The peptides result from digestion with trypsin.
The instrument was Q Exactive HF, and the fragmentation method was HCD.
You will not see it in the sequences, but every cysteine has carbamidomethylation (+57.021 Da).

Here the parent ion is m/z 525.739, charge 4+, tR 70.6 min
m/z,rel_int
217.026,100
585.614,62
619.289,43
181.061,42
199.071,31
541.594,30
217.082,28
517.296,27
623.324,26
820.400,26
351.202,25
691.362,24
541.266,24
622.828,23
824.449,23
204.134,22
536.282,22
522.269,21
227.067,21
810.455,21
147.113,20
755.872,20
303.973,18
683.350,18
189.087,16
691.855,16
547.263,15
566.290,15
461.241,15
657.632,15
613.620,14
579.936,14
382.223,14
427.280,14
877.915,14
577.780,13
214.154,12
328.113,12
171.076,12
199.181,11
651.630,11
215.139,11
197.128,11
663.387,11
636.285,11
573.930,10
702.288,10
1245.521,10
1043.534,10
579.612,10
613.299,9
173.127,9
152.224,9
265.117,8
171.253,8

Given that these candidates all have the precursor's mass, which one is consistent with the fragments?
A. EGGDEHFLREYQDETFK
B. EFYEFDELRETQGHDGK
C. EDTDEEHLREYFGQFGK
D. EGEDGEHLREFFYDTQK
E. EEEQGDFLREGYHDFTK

C.

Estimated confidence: 0.99
Annotated peaks: 147.11 is y(1), 204.13 is y(2), 217.08 is a(2), 227.07 is b(2)-H2O, 328.11 is b(3)-H2O, 351.20 is y(3), 461.24 is y(11)(3+), 536.28 is y(5), 547.26 is y(13)(3+), 566.29 is y(9)(2+), 585.61 is y(14)(3+), 619.29 is y(15)(3+), 622.83 is y(10)(2+), 623.32 is y(10)(2+) 13C, 657.63 is y(16)(3+), 683.35 is y(6), 691.36 is y(11)(2+), 755.87 is y(12)(2+), 820.40 is y(13)(2+), 877.92 is y(14)(2+)